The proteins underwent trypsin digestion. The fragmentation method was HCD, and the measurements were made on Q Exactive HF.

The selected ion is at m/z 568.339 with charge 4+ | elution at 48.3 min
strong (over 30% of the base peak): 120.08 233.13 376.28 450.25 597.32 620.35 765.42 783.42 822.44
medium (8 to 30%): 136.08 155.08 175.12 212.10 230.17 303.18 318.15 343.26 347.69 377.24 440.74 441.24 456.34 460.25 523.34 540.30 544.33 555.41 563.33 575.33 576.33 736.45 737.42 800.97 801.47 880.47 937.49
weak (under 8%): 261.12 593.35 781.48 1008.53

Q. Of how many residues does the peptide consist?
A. Residues: 13.

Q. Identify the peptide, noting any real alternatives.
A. (+229.16)-LLVVDK(+229.16)ETDEFFK(+229.16) [99%]

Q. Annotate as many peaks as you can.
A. 120.08 imm F | 230.17 tag ion | 343.26 b1+ | 376.28 y1+ | 456.34 b2+ | 523.34 y2+ | 555.41 b3+ | 736.45 b9++ | 800.97 b10++ | 801.47 b10++ isotope

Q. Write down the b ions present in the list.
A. b1, b2, b3, b9 and b10.

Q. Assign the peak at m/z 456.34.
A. The m/z 456.34 peak is b2+, meaning the first 2 residues (LL), charge 1+.